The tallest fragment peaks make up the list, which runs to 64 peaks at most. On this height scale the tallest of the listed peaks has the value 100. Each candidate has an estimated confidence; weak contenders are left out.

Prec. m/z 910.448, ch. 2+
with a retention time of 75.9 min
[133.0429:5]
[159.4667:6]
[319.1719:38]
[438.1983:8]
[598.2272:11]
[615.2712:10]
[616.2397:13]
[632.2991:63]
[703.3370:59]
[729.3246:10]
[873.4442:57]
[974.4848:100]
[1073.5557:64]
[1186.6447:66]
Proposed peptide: DGTC(cam)SLLVTGLAPTDSGR - 0.90
Modified residues: carbamidomethylation on C4
Chemical formula: C74H126N22O29S
Calculated mass: 1818.8782 Da
Share of listed intensity explained: 95%
Backbone bonds with an ion: 7 of 17
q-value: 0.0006
Stretches of unproven order: D1-L6, G10-L11, P13-D15, S16-R18
Assignments: 133.0429 (imm C(cam)), 319.1719 (y3), 615.2712 (y6-17), 616.2397 (b6-18), 632.2991 (y6), 703.3370 (y7), 729.3246 (b7-18), 873.4442 (y9), 974.4848 (y10), 1073.5557 (y11), 1186.6447 (y12)

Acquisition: Sample organism: Mus musculus. Sample conditions: material: soleus muscle fiber sarcoplasm, laser-microdissected; extract: tryptic digest. For digestion, trypsin was used. Spectra from Q Exactive.